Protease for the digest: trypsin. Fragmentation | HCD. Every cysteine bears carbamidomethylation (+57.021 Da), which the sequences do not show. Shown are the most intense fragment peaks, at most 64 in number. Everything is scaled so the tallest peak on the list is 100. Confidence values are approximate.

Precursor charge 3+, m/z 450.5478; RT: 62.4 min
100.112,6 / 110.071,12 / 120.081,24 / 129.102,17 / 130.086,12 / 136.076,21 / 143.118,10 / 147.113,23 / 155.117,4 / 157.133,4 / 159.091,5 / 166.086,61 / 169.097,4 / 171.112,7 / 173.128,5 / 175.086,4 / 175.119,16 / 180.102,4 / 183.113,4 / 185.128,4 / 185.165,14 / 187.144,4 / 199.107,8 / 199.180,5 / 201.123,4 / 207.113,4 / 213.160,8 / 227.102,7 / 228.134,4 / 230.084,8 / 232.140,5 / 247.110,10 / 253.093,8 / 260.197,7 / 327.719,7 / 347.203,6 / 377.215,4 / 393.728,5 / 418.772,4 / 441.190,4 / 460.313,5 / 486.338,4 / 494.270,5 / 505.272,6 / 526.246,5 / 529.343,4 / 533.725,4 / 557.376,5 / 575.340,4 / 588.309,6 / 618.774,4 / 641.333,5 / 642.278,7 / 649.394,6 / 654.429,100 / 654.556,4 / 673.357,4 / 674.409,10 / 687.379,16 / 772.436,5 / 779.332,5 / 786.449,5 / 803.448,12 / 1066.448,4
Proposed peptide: LGLSAEHGCFMK
Probability: 0.85
Chemical formula: C58H92N16O17S2 | Theoretical neutral mass: 1348.6268 Da | Backbone bonds with an ion: 6 of 11 | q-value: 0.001 | Termini: one end was not made by the enzyme | Order taken from the database: S4-E6, G8-M11
Matched peaks:
110.071 H immonium
120.081 F immonium
129.102 y1-H2O
130.086 y1-NH3
143.118 a2
147.113 y1
171.112 b2
533.725 y9(2+)
618.774 y11(2+)
642.278 y5
779.332 y6
1066.448 y9